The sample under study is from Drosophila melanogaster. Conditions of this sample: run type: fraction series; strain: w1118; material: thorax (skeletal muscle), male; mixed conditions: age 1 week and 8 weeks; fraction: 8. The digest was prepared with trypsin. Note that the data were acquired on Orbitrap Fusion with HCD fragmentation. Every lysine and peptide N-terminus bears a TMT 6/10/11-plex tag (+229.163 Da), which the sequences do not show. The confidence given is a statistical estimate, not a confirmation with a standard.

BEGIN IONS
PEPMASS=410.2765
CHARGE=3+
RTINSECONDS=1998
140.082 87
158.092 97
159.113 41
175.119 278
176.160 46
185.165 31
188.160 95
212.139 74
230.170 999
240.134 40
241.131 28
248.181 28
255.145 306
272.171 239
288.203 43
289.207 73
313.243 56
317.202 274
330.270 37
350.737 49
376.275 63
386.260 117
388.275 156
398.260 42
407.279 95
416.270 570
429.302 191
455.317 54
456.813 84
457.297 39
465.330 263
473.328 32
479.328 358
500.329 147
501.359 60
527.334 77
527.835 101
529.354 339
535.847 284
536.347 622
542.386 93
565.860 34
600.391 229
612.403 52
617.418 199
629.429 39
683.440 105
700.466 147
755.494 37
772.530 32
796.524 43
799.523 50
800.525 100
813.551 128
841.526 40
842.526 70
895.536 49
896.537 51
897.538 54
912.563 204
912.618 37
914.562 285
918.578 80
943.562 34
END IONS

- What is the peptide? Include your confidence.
  SVIAKPR [secure]

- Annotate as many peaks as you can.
  158.092 = y1-NH3+, 175.119 = y1+, 230.170 = whole tag, 255.145 = y2-NH3+, 272.171 = y2+, 289.207 = a1+, 317.202 = b1+, 350.737 = y4++, 388.275 = a2+, 398.260 = b2-H2O+, 407.279 = y5++, 416.270 = b2+, 429.302 = int AK, 455.317 = int KP, 456.813 = y6++, 479.328 = b5++, 501.359 = a3+, 529.354 = b3+, 542.386 = int IAK, 600.391 = b4+, 612.403 = y3-NH3+, 629.429 = y3+, 683.440 = y4-NH3+, 700.466 = y4+, 796.524 = y5-NH3+, 813.551 = y5+, 912.618 = y6+

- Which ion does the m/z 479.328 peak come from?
  The ion at m/z 479.328 is b5++, corresponding to the first 5 residues (SVIAK), charge 2+.